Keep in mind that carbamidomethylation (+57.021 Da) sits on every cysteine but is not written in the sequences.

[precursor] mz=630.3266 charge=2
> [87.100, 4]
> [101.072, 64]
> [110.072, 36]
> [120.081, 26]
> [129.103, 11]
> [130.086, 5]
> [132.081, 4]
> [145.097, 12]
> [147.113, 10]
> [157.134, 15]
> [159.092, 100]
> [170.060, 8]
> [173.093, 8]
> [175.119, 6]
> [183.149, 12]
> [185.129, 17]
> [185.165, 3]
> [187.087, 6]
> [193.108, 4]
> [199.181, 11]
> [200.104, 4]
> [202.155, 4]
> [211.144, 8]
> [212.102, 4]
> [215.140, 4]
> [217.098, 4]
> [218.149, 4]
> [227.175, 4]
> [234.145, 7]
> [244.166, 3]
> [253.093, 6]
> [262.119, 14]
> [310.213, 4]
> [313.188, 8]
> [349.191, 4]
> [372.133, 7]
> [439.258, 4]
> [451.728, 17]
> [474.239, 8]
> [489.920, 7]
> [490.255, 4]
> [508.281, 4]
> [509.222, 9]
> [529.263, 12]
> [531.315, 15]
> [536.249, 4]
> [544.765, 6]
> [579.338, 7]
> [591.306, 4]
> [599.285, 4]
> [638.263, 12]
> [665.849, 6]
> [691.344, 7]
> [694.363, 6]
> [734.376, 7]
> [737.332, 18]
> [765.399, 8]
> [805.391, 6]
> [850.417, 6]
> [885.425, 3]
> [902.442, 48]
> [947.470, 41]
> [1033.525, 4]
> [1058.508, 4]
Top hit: IAQPIVECMAK [almost certain]
Modified residues: only the fixed ones
Chemical formula: C54H94N14O16S2
Calculated mass: 1258.6414 Da
Mass error: -2.2 ppm
Measured neutral mass: 1258.639 Da
Order taken from the database: I1-A2
Matched peaks:
> [87.100, 4] "n/a"
> [101.072, 64] "imm. Q"
> [110.072, 36] "n/a"
> [120.081, 26] "n/a"
> [129.103, 11] "y1-H2O"
> [130.086, 5] "y1-NH3"
> [132.081, 4] "n/a"
> [145.097, 12] "n/a"
> [147.113, 10] "y1"
> [157.134, 15] "a2"
> [159.092, 100] "n/a"
> [170.060, 8] "n/a"
> [173.093, 8] "n/a"
> [175.119, 6] "n/a"
> [183.149, 12] "n/a"
> [185.129, 17] "b2"
> [185.165, 3] "n/a"
> [187.087, 6] "n/a"
> [193.108, 4] "n/a"
> [199.181, 11] "n/a"
> [200.104, 4] "n/a"
> [202.155, 4] "n/a"
> [211.144, 8] "n/a"
> [212.102, 4] "n/a"
> [215.140, 4] "n/a"
> [217.098, 4] "n/a"
> [218.149, 4] "y2"
> [227.175, 4] "n/a"
> [234.145, 7] "n/a"
> [244.166, 3] "n/a"
> [253.093, 6] "n/a"
> [262.119, 14] "n/a"
> [310.213, 4] "int PIV"
> [313.188, 8] "b3"
> [349.191, 4] "y3"
> [372.133, 7] "n/a"
> [439.258, 4] "int PIVE"
> [451.728, 17] "n/a"
> [474.239, 8] "y8^2"
> [489.920, 7] "n/a"
> [490.255, 4] "n/a"
> [508.281, 4] "n/a"
> [509.222, 9] "y4"
> [529.263, 12] "y9-H2O^2"
> [531.315, 15] "n/a"
> [536.249, 4] "n/a"
> [544.765, 6] "n/a"
> [579.338, 7] "n/a"
> [591.306, 4] "n/a"
> [599.285, 4] "int PIVEC"
> [638.263, 12] "y5"
> [665.849, 6] "n/a"
> [691.344, 7] "n/a"
> [694.363, 6] "n/a"
> [734.376, 7] "n/a"
> [737.332, 18] "y6"
> [765.399, 8] "n/a"
> [805.391, 6] "n/a"
> [850.417, 6] "y7"
> [885.425, 3] "n/a"
> [902.442, 48] "n/a"
> [947.470, 41] "y8"
> [1033.525, 4] "n/a"
> [1058.508, 4] "y9-NH3"
Probable co-eluting peptide: TAWPNCPSISK (2+, m/z 630.81): b2 173.093, y2 234.145, y5 531.315, y6 691.344, y7 805.391, y8 902.442

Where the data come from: Proteolysis: trypsin. Fragmented by HCD.